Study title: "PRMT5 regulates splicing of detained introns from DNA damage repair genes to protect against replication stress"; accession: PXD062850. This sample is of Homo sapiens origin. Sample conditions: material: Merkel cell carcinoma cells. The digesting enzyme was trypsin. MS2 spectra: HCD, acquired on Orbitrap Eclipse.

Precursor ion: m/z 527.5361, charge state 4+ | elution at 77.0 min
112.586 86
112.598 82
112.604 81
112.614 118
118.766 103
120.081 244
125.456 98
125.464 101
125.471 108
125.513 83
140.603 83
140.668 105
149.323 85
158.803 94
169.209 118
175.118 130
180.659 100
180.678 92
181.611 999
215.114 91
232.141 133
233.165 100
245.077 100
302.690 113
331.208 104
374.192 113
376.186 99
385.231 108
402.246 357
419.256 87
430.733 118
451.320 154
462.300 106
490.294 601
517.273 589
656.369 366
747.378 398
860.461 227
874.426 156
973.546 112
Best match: (tmtpro)-NAPC(cam)ILFIDEIDAVGR
P(correct): 99%
Mods: a TMTpro tag on the N-terminus and carbamidomethylation on C4; Formula: C87[13C]7H152N22[15N]2O28S; Precursor neutral mass: 2106.115 Da; Order taken from the database: P3-C4, F7-I8, D9-I11
Explained peaks:
120.081	immonium F
175.118	y1
215.114	y2-17
232.141	y2
245.077	internal-DE
331.208	y3
376.186	internal-FID
402.246	y4
419.256	b1
462.300	a2
490.294	b2
517.273	y5
747.378	b4
860.461	b5
874.426	y8
973.546	b6